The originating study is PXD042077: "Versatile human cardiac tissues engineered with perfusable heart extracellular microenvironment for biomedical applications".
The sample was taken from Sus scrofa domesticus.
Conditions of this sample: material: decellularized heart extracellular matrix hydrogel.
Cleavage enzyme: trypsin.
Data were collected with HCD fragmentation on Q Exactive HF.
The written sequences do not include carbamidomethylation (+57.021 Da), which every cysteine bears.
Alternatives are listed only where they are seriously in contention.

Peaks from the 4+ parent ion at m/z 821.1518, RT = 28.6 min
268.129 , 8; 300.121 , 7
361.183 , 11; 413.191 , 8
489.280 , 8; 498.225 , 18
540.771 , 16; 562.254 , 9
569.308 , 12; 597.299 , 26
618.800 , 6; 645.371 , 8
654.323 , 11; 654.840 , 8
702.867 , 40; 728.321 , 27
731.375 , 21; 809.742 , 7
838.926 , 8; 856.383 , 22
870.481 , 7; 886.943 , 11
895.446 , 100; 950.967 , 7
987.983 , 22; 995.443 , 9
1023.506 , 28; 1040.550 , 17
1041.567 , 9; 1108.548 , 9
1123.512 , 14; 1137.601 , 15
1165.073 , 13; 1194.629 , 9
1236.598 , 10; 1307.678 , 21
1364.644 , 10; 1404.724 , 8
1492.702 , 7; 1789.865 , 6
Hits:
#1 GAP[+15.9949]GEKGEGGPP[+15.9949]GIAGQP[+15.9949]GGTGPP[+15.9949]GPP[+15.9949]GPQGVKGER (0.55)
Measured neutral mass: 3280.578 Da
Labelled peaks: 895.446 (y19(2+)); 702.867 (y14(2+)); 1023.506 (y22(2+)); 597.299 (y19(3+)); 856.383 (b10); 987.983 (y21(2+)); 1307.678 (y13); 731.375 (y15(2+)); 1040.550 (y10); 1137.601 (y11); 1123.512 (b13); 1165.073 (y25(2+)); 569.308 (y11(2+)); 886.943 (y19-NH3(2+)); 654.323 (b15(2+)); 361.183 (y3); 1236.598 (b14); 1364.644 (b16); 562.254 (b13(2+)); 1194.629 (y12); 1108.548 (y24(2+)); 268.129 (int GPP[+15.9949]); 838.926 (y18(2+)); 1404.724 (y14); 489.280 (y4); 645.371 (y6); 300.121 (int P[+15.9949]GE); 950.967 (y20-NH3(2+)); 870.481 (y8); 1492.702 (b17); 618.800 (b14(2+)); 1789.865 (y19)